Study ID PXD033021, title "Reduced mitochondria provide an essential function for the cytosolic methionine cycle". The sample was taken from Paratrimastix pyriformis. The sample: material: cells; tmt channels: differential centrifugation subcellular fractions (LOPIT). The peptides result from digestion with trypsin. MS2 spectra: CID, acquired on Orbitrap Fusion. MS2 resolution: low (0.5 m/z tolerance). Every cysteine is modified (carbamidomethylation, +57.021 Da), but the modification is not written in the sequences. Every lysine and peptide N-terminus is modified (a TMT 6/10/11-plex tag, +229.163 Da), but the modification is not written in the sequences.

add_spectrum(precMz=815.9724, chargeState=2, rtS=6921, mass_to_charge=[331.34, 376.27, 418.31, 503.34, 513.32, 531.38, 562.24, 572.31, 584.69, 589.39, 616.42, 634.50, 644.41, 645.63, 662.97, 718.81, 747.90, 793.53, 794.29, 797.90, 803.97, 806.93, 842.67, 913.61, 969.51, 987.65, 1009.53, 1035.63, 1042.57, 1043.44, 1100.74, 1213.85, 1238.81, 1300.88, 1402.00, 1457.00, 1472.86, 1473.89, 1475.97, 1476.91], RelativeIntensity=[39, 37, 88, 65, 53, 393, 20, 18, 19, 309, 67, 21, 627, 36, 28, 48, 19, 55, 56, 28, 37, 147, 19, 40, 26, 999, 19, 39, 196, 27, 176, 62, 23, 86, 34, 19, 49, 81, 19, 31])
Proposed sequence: TSLIPTAEPVAFR (high, 99%)
Modifications: only the fixed ones
Elemental formula: C72[13C]4H124N17[15N]O21
Calculated mass: 1629.9293 Da
Precursor error: +0.6 ppm
Explained intensity: 84%
Cleavages seen: 9 of 12
From protein: Uncharacterized protein (PAPYR_7882, A0ABQ8UBU1)
Protein positions: 138-150
Organism: Paratrimastix pyriformis
Neutral mass: 1629.930 Da
Order not shown by the fragments: P5-T6, P9-V10, A11-F12
Identified fragments:
y(9) 987.65
b(4) 644.41
b(3) 531.38
y(5) 589.39
b(8) 1042.57
y(10) 1100.74
parent-H2O²⁺ 806.93
b(2) 418.31
y(12) 1300.88
a(4) 616.42
a(3) 503.34
y(11) 1213.85
b(3)-H2O 513.32
b(7) 913.61
b(1) 331.34
y(3)-NH3 376.27
b(8) M+1 1043.44
y(9)-H2O 969.51
b(10) 1238.81
b(6) 842.67
b(12) 1457.00